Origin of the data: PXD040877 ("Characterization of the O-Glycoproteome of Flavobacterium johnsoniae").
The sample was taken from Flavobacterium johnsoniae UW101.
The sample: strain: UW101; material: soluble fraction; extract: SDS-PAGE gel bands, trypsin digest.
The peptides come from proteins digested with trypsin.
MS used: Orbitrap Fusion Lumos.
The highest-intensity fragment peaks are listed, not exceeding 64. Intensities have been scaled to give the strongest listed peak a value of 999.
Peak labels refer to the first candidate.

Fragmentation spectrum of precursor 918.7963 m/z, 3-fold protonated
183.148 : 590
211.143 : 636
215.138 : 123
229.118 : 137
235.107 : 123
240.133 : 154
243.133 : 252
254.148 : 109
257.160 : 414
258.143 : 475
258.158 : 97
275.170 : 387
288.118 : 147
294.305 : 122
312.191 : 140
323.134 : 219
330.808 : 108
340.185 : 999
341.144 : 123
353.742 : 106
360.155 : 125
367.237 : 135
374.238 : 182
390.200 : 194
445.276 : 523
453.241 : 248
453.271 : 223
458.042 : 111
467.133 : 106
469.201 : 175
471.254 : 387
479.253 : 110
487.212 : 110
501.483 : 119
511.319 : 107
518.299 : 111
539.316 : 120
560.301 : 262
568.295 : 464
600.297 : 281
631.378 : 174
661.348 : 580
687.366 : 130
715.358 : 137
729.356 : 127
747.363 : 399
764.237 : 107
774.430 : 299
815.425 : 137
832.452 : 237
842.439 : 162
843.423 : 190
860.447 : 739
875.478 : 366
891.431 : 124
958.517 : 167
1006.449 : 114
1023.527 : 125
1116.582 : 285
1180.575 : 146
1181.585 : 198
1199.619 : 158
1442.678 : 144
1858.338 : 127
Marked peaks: 275.170: y2 | 374.238: y3 | 445.276: y4 | 560.301: y5 | 661.348: y6 | 774.430: y7 | 875.478: y8 | 1180.575: y11 | 1442.678: y13 | 471.254: b4 | 600.297: b5 | 747.363: b6 | 860.447: b7 | 479.253: b8++ | 1199.619: b10 | 257.160: y2-H2O | 258.143: y2-NH3 | 958.517: y9-CH4SO | 1116.582: y11-CH4SO | 341.144: b3-NH3 | 453.241: b4-H2O | 729.356: b6-H2O | 842.439: b7-H2O | 843.423: b7-NH3 | 832.452: a7 | 183.148: internal IP-CO | 211.143: internal IP | 215.138: internal TL | 229.118: internal LD | 243.133: internal LE | 288.118: internal TDA | 340.185: internal PLE | 390.200: internal LEF | 453.271: internal IPLE | 518.299: internal KLEF | 568.295: internal PLELD | 715.358: internal PLELDF | 1181.585: y11 isotope
Possible identities: {"DNKLEFIPLELDFGTM(+15.99)TLTDAVQK": "firm, 99%"}
Modifications: oxidation on M16; Chemical formula: C123H196N28O41S; Calculated monoisotopic mass: 2753.3833 Da; Bond coverage: 15 of 23; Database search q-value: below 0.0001; Protein match: Exopolyphosphatase-like protein (Fjoh_1868, A5FIS7); Position in protein: 181-204; Organism: Flavobacterium johnsoniae; Precursor neutral mass: 2753.367 Da; Residues whose order the peaks leave open: D1-L4, L9-E10, D12-F13, G14-M16, Q23-K24